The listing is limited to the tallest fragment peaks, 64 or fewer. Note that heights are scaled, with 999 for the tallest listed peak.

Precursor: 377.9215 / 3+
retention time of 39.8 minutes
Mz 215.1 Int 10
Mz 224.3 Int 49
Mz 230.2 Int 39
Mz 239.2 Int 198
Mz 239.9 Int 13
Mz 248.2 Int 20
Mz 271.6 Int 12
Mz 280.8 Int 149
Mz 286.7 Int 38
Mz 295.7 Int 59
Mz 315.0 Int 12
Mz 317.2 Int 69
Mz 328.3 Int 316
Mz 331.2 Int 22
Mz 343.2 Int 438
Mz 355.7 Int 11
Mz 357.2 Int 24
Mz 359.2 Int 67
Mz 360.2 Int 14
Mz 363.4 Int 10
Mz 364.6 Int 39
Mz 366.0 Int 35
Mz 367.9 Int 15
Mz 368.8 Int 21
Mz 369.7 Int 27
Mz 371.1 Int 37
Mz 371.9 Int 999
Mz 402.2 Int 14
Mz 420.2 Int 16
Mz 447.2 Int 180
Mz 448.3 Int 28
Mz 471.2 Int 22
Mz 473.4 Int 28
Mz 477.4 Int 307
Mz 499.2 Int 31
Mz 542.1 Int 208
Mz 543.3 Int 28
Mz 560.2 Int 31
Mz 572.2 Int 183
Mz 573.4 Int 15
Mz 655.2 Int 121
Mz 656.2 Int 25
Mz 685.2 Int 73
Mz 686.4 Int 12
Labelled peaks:
447.2: y2
560.2: y3
280.8: y3(2+)
572.2: b4
286.7: b4(2+)
685.2: b5
343.2: b5(2+)
542.1: y3-H2O
371.9: prec-H2O(3+)
448.3: y2 13C
573.4: b4 13C
686.4: b5 13C
Proposed sequence: [TMT6plex]-ATAVLAK[TMT6plex] (likely, 75%); [TMT6plex]-SLAALAK[TMT6plex] (unlikely, 5%)
Measured neutral mass: 1130.743 Da

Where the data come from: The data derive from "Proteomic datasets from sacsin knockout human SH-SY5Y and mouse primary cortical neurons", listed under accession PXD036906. Taxon: Mus musculus. The study asks how loss of sacsin, the protein mutated in the inherited cerebellar ataxia ARSACS, causes cellular deficits. Sacsin knockout and wild type human SH-SY5Y cells and mouse primary cortical neurons were profiled by proteome, phosphoproteome, kinome and surfaceome analyses. The single run here is a TMT-multiplexed primary neuron proteome search result that combines both genotypes. The digest was prepared with trypsin. The method of fragmentation was CID. MS2 resolution: low (0.5 m/z tolerance).